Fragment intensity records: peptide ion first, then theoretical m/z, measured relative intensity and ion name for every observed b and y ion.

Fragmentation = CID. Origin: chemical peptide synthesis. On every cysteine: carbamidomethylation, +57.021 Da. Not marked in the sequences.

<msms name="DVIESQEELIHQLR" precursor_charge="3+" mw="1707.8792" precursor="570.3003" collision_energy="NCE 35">
<productMz>747.90 691.36 626.84 583.32 519.29 457.23 328.19 215.10</productMz>
<relInt>100 41 18 1 1 3 5 9</relInt>
<assignment>"y12^2" "y11^2" "y10^2" "y9^2" "y8^2" "b4" "b3" "b2"</assignment>
</msms>

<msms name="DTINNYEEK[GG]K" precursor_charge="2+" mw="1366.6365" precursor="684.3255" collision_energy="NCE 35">
<productMz>1221.54 1151.57 1038.49 979.40 924.44 850.36 810.40 721.32 647.34 611.27 576.29 558.25 519.75 518.29 462.72 444.21 389.25 330.17 217.08</productMz>
<relInt>17 9 100 7 57 6 53 14 59 2 77 15 30 30 2 7 35 4 6</relInt>
<assignment>"b9" "y8" "y7" "b8" "y6" "b7" "y5" "b6" "y4" "b9^2" "y8^2" "b5" "y7^2" "y3" "y6^2" "b4" "y2" "b3" "b2"</assignment>
</msms>

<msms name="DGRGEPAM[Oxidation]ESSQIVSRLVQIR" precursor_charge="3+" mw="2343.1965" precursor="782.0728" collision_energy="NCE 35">
<productMz>1086.58 1085.55 1029.01 1008.53 980.02 964.98 959.39 915.44 858.90 831.45 830.35 757.94 737.34 693.41 687.80 683.31 649.90 628.41 606.38 567.23 515.33 329.16</productMz>
<relInt>5 33 24 29 5 14 14 100 10 10 10 14 14 71 10 10 10 14 5 5 43 10</relInt>
<assignment>"y19^2" "b20^2" "b19^2" "y18^2" "y17^2" "b18^2" "b9" "b17^2" "b16^2" "y14^2" "b8" "y13^2" "b14^2" "y12^2" "b13^2" "b7" "y11^2" "y5" "y10^2" "b11^2" "y4" "b3"</assignment>
</msms>

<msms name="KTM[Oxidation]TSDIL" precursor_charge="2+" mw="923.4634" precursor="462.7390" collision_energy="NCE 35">
<productMz>796.38 793.38 695.33 680.29 565.27 548.29 478.23 447.24 397.19 377.19 360.21 340.65 245.19 230.15 132.10</productMz>
<relInt>3 100 2 15 2 3 2 3 18 4 2 2 3 1 3</relInt>
<assignment>"y7" "b7" "y6" "b6" "b5" "y5" "b4" "y4" "b7^2" "b3" "y3" "b6^2" "y2" "b2" "y1"</assignment>
</msms>